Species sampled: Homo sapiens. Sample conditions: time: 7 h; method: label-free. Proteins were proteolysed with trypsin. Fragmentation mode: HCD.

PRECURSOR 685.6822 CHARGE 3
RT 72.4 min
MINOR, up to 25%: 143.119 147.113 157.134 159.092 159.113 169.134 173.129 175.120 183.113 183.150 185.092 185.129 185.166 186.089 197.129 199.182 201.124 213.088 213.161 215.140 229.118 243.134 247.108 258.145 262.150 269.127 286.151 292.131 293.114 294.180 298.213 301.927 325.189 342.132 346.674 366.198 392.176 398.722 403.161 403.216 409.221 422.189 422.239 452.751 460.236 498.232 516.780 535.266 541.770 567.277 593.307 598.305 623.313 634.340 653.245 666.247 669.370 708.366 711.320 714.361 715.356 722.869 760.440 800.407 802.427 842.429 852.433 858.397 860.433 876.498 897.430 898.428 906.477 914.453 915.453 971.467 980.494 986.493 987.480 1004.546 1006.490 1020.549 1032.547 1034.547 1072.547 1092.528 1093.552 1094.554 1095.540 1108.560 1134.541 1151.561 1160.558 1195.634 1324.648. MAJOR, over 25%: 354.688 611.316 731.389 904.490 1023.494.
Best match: ERPDLPPVQYEPVLC[Carbamidomethyl]SR
Reliability: 99%
Modifications: carbamidomethylation on C15; Molecular formula: C90H143N25O28S; Mass error: -0.4 ppm; Bonds covered: 14 of 16
Fragment ions: 169.134 internal PV-CO, 175.120 y1, 185.092 internal PD-CO, 185.166 internal VL-CO, 197.129 internal PV, 201.124 internal DL-CO, 213.088 internal PD, 213.161 internal VL, 229.118 internal DL, 262.150 y2, 269.127 b2-NH3, 286.151 b2, 292.131 internal QY, 293.114 internal YE, 294.180 internal PPV, 325.189 internal PVQ, 354.688 b6 2+, 366.198 y6 2+, 403.216 b7 2+, 422.189 y3, 422.239 internal PPVQ, 452.751 b8 2+, 498.232 b4, 516.780 b9 2+, 535.266 y4, 567.277 y9-H2O 2+, 593.307 b5-H2O, 598.305 b10 2+, 611.316 b5, 634.340 y5, 708.366 b6, 714.361 y6-NH3, 722.869 y12 2+, 731.389 y6, 842.429 y7-H2O, 860.433 y7, 876.498 a8, 904.490 b8, 1023.494 y8, 1032.547 b9, 1134.541 y9-NH3, 1151.561 y9, 1324.648 b11